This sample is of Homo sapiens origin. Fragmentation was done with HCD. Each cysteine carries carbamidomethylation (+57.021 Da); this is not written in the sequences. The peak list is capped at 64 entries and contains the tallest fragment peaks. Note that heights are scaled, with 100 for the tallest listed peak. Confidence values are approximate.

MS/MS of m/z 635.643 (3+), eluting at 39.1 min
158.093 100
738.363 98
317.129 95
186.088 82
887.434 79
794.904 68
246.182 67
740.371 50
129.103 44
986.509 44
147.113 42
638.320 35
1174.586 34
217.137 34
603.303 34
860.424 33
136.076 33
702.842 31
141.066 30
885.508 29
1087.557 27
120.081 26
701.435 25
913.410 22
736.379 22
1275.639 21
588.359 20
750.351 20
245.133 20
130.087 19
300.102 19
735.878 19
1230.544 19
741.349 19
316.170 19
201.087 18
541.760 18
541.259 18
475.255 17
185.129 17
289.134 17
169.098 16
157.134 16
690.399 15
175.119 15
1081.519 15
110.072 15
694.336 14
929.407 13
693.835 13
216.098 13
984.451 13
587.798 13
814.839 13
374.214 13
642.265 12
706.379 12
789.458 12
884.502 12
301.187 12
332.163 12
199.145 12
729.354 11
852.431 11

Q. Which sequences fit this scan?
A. NAMLAETSTVFHQNDVK
Confidence: 0.99

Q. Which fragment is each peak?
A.
- H immonium, 110.072
- F immonium, 120.081
- y1-H2O, 129.103
- y1-NH3, 130.087
- y1, 147.113
- int LA-CO, 157.134
- a2, 158.093
- int LA, 185.129
- b2, 186.088
- int AE, 201.087
- int ML-CO, 217.137
- int ML, 245.133
- y2, 246.182
- a3, 289.134
- b3-NH3, 300.102
- int AML, 316.170
- b3, 317.129
- y4, 475.255
- y10++, 587.798
- y11++, 638.320
- y12-H2O++, 693.835
- y12-NH3++, 694.336
- y12++, 702.842
- y13-H2O++, 729.354
- y13++, 738.363
- y6, 740.371
- y14++, 794.904
- y15++, 860.424
- y7, 887.434
- y8, 986.509
- y9, 1087.557
- y10, 1174.586
- y11, 1275.639

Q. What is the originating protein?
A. Transmembrane protein 70, mitochondrial (TMEM70, Q9BUB7), residues 185 to 201.